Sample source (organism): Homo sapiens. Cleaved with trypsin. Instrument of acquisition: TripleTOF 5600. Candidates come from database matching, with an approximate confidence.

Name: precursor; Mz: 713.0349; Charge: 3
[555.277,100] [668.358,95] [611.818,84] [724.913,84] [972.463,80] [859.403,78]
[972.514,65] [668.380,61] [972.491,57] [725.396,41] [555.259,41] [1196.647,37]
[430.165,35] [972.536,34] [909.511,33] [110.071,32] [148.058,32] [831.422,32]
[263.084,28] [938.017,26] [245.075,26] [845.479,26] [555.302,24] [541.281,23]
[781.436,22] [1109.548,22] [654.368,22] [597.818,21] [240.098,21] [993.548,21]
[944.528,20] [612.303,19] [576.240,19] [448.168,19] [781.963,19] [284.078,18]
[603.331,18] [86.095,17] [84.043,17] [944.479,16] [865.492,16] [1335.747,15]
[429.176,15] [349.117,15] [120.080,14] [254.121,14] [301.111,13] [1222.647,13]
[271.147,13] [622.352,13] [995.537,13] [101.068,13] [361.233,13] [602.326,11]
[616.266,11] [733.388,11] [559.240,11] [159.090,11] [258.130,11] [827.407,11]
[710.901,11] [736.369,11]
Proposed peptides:
* NRPSFQEIHLLLLQQGDE (confidence 0.99)
Modified residues: none
Formula: C94H149N27O30
Calculated mass: 2136.0964 Da
Precursor mass error: -6.3 ppm
Backbone bonds with an ion: 12 of 17
Protein: Discoidin domain-containing receptor 2 (DDR2, Q16832)
Location: 838-855
Order not fixed by the main ion series: N1-R2, P3-E7
Identified fragments: y(1) at 148.06 | y(2) at 263.08 | y(4) at 448.17 | b(2) at 271.15 | b(7) at 859.40 | b(8) at 972.49 | b(9) at 1109.55 | b(9)++ at 555.28 | b(10) at 1222.65 | b(10)++ at 611.82 | b(11)++ at 668.36 | b(12)++ at 724.91 | b(13)++ at 781.44 | b(14)++ at 845.48 | b(15)++ at 909.51 | b(16)++ at 938.02 | b(17)++ at 995.54 | y(2)-H2O at 245.08 | y(4)-H2O at 430.17 | b(2)-NH3 at 254.12 | Imm-L/I at 86.10 | Imm-H at 110.07 | Imm-F at 120.08